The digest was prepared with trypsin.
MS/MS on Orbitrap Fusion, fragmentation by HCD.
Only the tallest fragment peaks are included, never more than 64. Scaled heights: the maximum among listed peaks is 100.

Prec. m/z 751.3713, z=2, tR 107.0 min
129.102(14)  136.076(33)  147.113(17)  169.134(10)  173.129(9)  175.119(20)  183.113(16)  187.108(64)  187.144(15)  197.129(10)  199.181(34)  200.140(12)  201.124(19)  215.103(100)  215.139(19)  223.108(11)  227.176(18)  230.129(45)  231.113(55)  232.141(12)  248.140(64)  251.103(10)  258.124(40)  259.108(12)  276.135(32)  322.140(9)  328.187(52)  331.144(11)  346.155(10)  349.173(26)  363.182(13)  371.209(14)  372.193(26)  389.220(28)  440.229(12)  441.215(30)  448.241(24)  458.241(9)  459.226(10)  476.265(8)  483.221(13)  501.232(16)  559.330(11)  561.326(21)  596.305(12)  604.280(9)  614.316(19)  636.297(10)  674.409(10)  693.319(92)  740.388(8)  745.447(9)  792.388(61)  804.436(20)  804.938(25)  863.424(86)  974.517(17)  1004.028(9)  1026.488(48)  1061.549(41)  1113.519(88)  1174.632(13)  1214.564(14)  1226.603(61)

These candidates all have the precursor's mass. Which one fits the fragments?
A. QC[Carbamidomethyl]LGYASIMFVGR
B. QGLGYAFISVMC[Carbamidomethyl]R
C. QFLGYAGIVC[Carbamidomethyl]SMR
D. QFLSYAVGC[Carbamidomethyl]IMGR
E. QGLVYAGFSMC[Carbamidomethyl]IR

D, sequence QFLSYAVGC[Carbamidomethyl]IMGR.

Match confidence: 99%
Annotated peaks:
* 175.119 = y1
* 232.141 = y2
* 363.182 = y3
* 476.265 = y4
* 636.297 = y5
* 693.319 = y6
* 792.388 = y7
* 863.424 = y8
* 1113.519 = y10
* 1226.603 = y11
* 276.135 = b2
* 389.220 = b3
* 346.155 = y3-NH3
* 258.124 = b2-H2O
* 259.108 = b2-NH3
* 371.209 = b3-H2O
* 372.193 = b3-NH3
* 458.241 = b4-H2O
* 459.226 = b4-NH3
* 248.140 = a2
* 173.129 = internal LS-CO
* 183.113 = internal LS-H2O
* 201.124 = internal LS
* 223.108 = internal SY-CO
* 251.103 = internal SY
* 322.140 = internal SYA
* 331.144 = internal GC[Carbamidomethyl]I
* 136.076 = Imm-Y